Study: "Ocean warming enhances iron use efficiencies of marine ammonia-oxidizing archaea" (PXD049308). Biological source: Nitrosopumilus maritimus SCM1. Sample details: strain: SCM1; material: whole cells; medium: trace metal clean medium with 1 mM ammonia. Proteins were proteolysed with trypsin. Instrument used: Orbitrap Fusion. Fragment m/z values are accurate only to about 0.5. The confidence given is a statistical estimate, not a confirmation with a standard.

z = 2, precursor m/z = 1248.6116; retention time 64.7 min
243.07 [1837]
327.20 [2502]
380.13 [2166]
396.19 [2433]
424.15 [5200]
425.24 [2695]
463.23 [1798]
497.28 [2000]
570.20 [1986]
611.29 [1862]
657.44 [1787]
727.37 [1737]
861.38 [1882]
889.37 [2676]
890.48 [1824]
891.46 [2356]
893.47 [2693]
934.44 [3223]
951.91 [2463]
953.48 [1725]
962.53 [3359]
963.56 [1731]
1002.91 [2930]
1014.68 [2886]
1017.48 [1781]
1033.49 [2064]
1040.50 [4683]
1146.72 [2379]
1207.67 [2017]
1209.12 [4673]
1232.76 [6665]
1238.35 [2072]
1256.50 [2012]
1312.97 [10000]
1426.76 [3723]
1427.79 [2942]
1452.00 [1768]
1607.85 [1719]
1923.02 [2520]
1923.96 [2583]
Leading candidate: AQQGSAALYTMEVLVEVNGGMAEK
Confidence: 0.60
Fragment matches:
243.07 [1837] [unknown]
327.20 [2502] [unknown]
380.13 [2166] [unknown]
396.19 [2433] [unknown]
424.15 [5200] [unknown]
425.24 [2695] [unknown]
463.23 [1798] [unknown]
497.28 [2000] [unknown]
570.20 [1986] [unknown]
611.29 [1862] [unknown]
657.44 [1787] [unknown]
727.37 [1737] [b8]
861.38 [1882] [unknown]
889.37 [2676] [unknown]
890.48 [1824] [unknown]
891.46 [2356] [unknown]
893.47 [2693] [unknown]
934.44 [3223] [y9]
951.91 [2463] [unknown]
953.48 [1725] [unknown]
962.53 [3359] [unknown]
963.56 [1731] [unknown]
1002.91 [2930] [unknown]
1014.68 [2886] [unknown]
1017.48 [1781] [unknown]
1033.49 [2064] [y10]
1040.50 [4683] [unknown]
1146.72 [2379] [y11]
1207.67 [2017] [unknown]
1209.12 [4673] [unknown]
1232.76 [6665] [unknown]
1238.35 [2072] [unknown]
1256.50 [2012] [unknown]
1312.97 [10000] [unknown]
1426.76 [3723] [unknown]
1427.79 [2942] [unknown]
1452.00 [1768] [unknown]
1607.85 [1719] [unknown]
1923.02 [2520] [unknown]
1923.96 [2583] [unknown]